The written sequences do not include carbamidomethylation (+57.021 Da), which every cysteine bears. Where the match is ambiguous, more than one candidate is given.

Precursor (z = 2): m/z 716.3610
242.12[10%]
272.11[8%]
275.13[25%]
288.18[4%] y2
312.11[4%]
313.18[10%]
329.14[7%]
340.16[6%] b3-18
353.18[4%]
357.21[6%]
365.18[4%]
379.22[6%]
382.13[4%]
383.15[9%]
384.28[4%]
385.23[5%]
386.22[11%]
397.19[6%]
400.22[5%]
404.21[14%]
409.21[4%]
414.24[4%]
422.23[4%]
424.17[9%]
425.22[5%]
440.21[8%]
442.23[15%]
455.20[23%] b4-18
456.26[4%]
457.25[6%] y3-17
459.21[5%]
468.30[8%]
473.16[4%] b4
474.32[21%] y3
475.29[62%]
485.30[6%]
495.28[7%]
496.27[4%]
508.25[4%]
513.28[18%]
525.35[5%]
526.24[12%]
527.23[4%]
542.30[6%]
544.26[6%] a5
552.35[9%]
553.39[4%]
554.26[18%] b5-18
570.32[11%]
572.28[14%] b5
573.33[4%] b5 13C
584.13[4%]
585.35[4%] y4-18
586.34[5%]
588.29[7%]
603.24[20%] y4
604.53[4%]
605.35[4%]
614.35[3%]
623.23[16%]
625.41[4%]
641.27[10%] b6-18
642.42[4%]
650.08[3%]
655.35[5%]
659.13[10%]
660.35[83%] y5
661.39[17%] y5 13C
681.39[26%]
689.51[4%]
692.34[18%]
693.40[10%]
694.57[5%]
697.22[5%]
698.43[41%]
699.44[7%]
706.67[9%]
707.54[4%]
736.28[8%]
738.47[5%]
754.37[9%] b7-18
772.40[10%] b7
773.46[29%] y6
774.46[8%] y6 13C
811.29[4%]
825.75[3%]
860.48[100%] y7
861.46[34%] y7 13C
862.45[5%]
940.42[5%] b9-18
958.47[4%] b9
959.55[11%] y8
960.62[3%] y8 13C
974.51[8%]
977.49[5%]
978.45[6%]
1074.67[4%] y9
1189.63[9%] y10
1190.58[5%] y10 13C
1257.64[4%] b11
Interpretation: ELDDVSLGEWLR (99%)
Chemical formula: C63H98N16O22
Theoretical neutral mass: 1430.7042 Da
Mass error: +2.3 ppm
Intensity explained: 44%
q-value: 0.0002
Source protein: Putative flavin-containing monoamine oxidase AofH (aofH, P9WQ15)
Location: 149-160

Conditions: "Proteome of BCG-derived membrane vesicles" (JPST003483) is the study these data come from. The analysed material came from Mycobacterium tuberculosis variant bovis BCG. Recorded for this sample: strain: BCG; material: membrane vesicles; extract: SDS-PAGE in-gel tryptic digest. The peptides come from proteins digested with trypsin. Acquisition instrument: LTQ Orbitrap Velos Pro. Fragment m/z values are accurate only to about 0.5.